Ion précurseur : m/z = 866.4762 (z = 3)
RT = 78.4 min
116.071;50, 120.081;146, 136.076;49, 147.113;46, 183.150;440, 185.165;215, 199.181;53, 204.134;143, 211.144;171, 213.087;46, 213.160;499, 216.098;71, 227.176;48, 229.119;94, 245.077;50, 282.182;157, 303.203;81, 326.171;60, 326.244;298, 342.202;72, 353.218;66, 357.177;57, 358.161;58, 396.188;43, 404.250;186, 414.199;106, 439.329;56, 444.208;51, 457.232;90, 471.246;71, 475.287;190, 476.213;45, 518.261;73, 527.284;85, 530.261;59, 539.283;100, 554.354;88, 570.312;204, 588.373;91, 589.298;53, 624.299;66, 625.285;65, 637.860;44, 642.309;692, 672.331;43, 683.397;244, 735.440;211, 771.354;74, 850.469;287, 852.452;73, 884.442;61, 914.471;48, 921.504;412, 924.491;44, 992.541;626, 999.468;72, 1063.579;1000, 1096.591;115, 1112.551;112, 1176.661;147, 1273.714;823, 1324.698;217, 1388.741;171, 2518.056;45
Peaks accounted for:
* 147.113 = y1 +K
* 204.134 = y2 +G
* 303.203 = y3 +V
* 404.250 = y4 +T
* 475.287 = y5 +A
* 588.373 = y6 +L
* 735.440 = y7 +F
* 850.469 = y8 +D
* 921.504 = y9 +A
* 992.541 = y10 +A
* 1063.579 = y11 +A
* 1176.661 = y12 +I
* 1273.714 = y13 +P
* 1388.741 = y14 +D
* 213.160 = b2 +VL
* 326.244 = b3 +I
* 439.329 = b4 +L
* 554.354 = b5 +D
* 683.397 = b6 +E
* 1096.591 = b10
* 1324.698 = b12 +LD
* 185.165 = a2
* 183.150 = internal-PI-CO
* 199.181 = internal-LI-CO
* 211.144 = internal-PI
* 213.087 = internal-DP
* 216.098 = internal-SQ
* 227.176 = internal-LI
* 229.119 = internal-LD
* 245.077 = internal-DE
* 282.182 = internal-PIA
* 326.171 = internal-LDP
* 342.202 = internal-ILD
* 353.218 = internal-PIAA
* 357.177 = internal-QLD
* 358.161 = internal-LDE
* 414.199 = internal-PTSQ
* 444.208 = internal-SQLD
* 471.246 = internal-ILDE
* 527.284 = internal-PTSQL
* 539.283 = internal-PIAAAD
* 642.309 = internal-PTSQLD
* 120.081 = immonium F
Peptide: VLILDEPTSQLDPIAAADFLATVGK
Probability: 99%
Chemical formula: C118H193N27O38; Theoretical neutral mass: 2596.4000 Da; Cleavages seen: 20 of 24; Peptide ends: one end was not made by the enzyme; Order not fixed by the main ion series: V1-L2, P7-Q10

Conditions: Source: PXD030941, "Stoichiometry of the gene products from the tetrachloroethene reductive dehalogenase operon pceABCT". Digestion protease: trypsin. The instrument used was Orbitrap Exploris 480.